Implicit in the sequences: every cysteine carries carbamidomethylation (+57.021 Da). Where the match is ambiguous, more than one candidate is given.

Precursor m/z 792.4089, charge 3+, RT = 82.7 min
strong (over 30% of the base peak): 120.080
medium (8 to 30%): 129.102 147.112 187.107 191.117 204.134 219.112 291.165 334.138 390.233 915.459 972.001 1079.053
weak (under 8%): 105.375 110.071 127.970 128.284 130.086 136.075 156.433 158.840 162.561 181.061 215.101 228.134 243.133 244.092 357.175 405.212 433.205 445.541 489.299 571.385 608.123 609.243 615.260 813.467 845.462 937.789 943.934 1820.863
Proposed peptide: FADVLENEQDKLQENLVVSGK
Confidence in the match: 99%
Alternatives: n/a
PTMs: none
Elemental formula: C103H167N27O37
Bonds covered: 10 of 20
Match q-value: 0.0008
Organism: Brugia malayi
Observed mass: 2374.205 Da
Identified fragments: [(120.080, "Imm-F"), (129.102, "y1-H2O"), (130.086, "y1-NH3"), (147.112, "y1"), (187.107, "y2-NH3"), (191.117, "a2"), (204.134, "y2"), (215.101, "int. DV"), (219.112, "b2"), (228.134, "int. NL"), (243.133, "int. LE"), (244.092, "int. EN"), (291.165, "y3"), (334.138, "b3"), (357.175, "int. LEN"), (390.233, "y4"), (405.212, "a4"), (433.205, "b4"), (489.299, "y5"), (845.462, "y8"), (915.459, "y16++"), (972.001, "y17++"), (1079.053, "y19++")]

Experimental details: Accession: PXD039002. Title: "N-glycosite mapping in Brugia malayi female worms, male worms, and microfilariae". The biological material was derived from Brugia malayi. The protease here was trypsin. Instrument and fragmentation method: Q Exactive, HCD.